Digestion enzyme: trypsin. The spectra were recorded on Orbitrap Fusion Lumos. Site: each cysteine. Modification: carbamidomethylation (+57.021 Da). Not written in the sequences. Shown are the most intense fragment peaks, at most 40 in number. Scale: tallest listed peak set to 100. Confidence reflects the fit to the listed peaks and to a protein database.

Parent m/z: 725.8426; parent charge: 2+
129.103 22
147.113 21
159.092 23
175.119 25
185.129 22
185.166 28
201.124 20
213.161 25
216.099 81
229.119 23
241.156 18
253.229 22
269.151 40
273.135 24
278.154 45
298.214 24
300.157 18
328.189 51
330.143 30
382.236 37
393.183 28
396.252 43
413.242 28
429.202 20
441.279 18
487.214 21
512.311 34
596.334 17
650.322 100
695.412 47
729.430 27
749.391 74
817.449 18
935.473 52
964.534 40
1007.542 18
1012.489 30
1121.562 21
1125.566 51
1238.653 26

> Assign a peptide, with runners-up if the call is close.
SQNWWVGSIDMK (firm)

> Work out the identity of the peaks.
[(129.10, "y1-18"), (147.11, "y1"), (159.09, "immonium W"), (216.10, "b2"), (278.15, "y2"), (330.14, "b3"), (393.18, "y3"), (487.21, "internal NWW"), (650.32, "y6"), (749.39, "y7"), (935.47, "y8"), (1121.56, "y9")]